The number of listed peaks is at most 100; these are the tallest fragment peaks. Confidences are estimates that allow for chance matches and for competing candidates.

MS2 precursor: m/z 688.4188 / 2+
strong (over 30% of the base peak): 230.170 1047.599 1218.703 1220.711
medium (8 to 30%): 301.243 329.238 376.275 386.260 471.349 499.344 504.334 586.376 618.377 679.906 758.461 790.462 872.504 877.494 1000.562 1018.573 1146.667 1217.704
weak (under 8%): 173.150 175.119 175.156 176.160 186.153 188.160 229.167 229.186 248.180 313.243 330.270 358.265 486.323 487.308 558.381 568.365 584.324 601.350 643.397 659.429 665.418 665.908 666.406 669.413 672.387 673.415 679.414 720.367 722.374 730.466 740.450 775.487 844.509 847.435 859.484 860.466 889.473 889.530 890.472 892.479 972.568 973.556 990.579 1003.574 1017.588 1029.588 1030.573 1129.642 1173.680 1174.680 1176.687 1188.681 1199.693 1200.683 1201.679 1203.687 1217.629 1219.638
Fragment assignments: 376.275: y1; 504.334: y2; 618.377: y3; 790.462: y5; 877.494: y6; 990.579: y7; 1047.599: y8; 329.238: b1; 386.260: b2; 499.344: b3; 586.376: b4; 758.461: b6; 872.504: b7; 1000.562: b8; 486.323: y2-H2O; 487.308: y2-NH3; 601.350: y3-NH3; 672.387: y4-NH3; 859.484: y6-H2O; 860.466: y6-NH3; 972.568: y7-H2O; 973.556: y7-NH3; 1029.588: y8-H2O; 1030.573: y8-NH3; 568.365: b4-H2O; 669.413: b5-H2O; 740.450: b6-H2O; 301.243: a1; 358.265: a2; 471.349: a3; 558.381: a4; 730.466: a6; 844.509: a7; 679.414: p-H2O++; 679.906: p-NH3++; 230.170: tag ion
Matches:
- (tmt)-VGLSTANQK(tmt) (0.99)
Modified residues: a TMT 6/10/11-plex tag on the N-terminus and a TMT 6/10/11-plex tag on K9 | Molecular formula: C54[13C]8H108N14[15N]2O18 | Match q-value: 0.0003 | Measured neutral mass: 1374.823 Da

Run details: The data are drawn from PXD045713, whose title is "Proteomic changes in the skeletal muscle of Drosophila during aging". The sample comes from Drosophila melanogaster. The protease here was trypsin. The measurements used Orbitrap Fusion as the mass spectrometer and HCD for fragmentation.